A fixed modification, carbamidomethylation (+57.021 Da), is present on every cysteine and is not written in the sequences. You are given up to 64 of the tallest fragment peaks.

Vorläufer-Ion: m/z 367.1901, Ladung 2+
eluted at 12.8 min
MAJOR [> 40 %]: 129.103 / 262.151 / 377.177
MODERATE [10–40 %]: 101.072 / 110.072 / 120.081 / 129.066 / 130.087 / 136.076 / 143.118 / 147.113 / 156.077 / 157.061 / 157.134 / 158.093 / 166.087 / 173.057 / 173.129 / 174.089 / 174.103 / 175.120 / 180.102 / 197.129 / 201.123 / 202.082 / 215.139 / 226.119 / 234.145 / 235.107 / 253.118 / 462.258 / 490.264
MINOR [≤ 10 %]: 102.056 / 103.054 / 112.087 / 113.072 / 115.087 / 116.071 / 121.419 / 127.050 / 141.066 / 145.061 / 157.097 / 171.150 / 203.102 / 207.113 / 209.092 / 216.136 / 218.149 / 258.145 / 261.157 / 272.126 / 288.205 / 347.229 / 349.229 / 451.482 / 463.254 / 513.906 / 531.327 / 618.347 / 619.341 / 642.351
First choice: DGVDISK
How sure: 0.90
PTMs: none | Chemical formula: C30H52N8O13 | Theoretical neutral mass: 732.3654 Da | Precursor error: +0.4 ppm | Intensity explained: 19% | Backbone bonds with an ion: 6 of 6 | Measured neutral mass: 732.366 Da
Fragment matches: {"129.103": "y(1)-H2O+", "130.087": "y(1)-NH3+", "145.061": "a(2)+", "147.113": "y(1)+", "173.057": "b(2)+", "216.136": "y(2)-H2O+", "234.145": "y(2)+", "272.126": "b(3)+", "347.229": "y(3)+", "462.258": "y(4)+", "618.347": "y(6)+"}

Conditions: Protein digestion was performed with trypsin. Spectra were recorded on Q Exactive HF using HCD fragmentation.